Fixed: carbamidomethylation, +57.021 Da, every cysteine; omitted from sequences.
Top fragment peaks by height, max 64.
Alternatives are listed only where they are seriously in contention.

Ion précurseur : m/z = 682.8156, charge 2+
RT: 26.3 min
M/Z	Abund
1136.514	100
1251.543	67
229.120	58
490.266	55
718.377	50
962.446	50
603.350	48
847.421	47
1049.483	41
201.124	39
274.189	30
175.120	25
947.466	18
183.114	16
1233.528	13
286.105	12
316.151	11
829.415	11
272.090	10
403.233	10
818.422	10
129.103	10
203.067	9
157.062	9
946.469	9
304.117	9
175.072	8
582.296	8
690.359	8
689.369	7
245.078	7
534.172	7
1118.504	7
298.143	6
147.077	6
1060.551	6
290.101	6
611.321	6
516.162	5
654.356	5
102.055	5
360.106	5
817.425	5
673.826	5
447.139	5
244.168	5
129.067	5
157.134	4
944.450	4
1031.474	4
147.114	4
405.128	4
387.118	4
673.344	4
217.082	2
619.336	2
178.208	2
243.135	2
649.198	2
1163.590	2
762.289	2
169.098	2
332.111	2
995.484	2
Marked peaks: 603.350 is y5; 718.377 is y6; 847.421 is y7; 962.446 is y8; 1049.483 is y9; 1136.514 is y10; 1251.543 is y11; 229.120 is b2; 316.151 is b3; 762.289 is b7; 1031.474 is b9; 1118.504 is b10; 829.415 is y7-H2O; 1233.528 is y11-H2O; 298.143 is b3-H2O; 201.124 is a2; 147.077 is int(SS-CO); 157.062 is int(SS-H2O); 175.072 is int(SS); 203.067 is int(DS); 217.082 is int(SE); 245.078 is int(DE); 272.090 is int(DSS-H2O); 290.101 is int(DSS); 332.111 is int(SDE); 360.106 is int(DED); 405.128 is int(DSSD); 447.139 is int(SDED); 102.055 is immonium E
Proposed peptides:
1. IDSSDEDRISEV 90%
2. IDSSDEDIRSEV 5%
The order of two neighbouring residues is in doubt.
Chemical formula: C54H89N15O26
Precursor mass error: +4.6 ppm
Cleavages seen: 9 of 11
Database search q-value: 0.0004
Measured neutral mass: 1363.617 Da

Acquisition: Experimental condition: run type: standard; material: synthetic tryptic peptide pool. Acquisition details: instrument Orbitrap Fusion ETD, fragmentation HCD. Source: synthetic peptides.